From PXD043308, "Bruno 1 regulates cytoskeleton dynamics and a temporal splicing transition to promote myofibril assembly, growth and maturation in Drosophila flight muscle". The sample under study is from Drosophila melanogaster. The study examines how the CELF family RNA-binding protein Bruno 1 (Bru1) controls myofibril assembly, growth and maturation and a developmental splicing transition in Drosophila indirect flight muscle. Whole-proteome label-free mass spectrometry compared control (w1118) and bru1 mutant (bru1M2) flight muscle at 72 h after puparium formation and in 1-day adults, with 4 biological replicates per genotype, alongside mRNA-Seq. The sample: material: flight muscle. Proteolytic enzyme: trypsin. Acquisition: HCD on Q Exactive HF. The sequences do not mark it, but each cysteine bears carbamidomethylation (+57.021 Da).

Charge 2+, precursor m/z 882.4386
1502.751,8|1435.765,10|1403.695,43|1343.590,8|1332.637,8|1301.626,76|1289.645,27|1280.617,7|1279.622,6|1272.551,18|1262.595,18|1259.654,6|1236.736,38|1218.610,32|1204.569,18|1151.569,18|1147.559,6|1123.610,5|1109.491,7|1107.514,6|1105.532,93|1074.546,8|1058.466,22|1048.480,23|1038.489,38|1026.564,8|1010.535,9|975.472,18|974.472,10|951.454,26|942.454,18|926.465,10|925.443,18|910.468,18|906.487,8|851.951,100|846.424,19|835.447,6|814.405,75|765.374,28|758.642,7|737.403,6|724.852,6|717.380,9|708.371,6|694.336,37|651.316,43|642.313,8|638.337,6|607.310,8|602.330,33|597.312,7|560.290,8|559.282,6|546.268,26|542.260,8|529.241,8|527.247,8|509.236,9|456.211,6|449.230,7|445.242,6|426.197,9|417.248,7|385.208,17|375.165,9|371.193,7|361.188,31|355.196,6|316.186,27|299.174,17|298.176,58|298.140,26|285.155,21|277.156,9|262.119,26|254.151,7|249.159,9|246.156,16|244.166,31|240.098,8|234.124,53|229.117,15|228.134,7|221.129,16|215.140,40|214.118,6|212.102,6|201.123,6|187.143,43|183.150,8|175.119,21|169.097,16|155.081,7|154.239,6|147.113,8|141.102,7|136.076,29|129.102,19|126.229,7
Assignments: 175.119 = y1 +R, 246.156 = y2 +A, 602.330 = y5 +NLE, 814.405 = y7 +PD, 942.454 = y8 +Q, 1105.532 = y9 +Y, 1218.610 = y10 +I, 1289.645 = y11 +A, 1403.695 = y12 +N, 1502.751 = y13 +V, 262.119 = b2 +NF, 361.188 = b3 +V, 546.268 = b5 +NA, 925.443 = y8-NH3, 529.241 = b5-NH3, 234.124 = a2, 285.155 = internal-VNA, 299.174 = internal-NAI, 136.076 = imm Y
Ranking:
1) NFVNAIYQPDNLEAR 99%
Calculated monoisotopic mass: 1762.8638 Da | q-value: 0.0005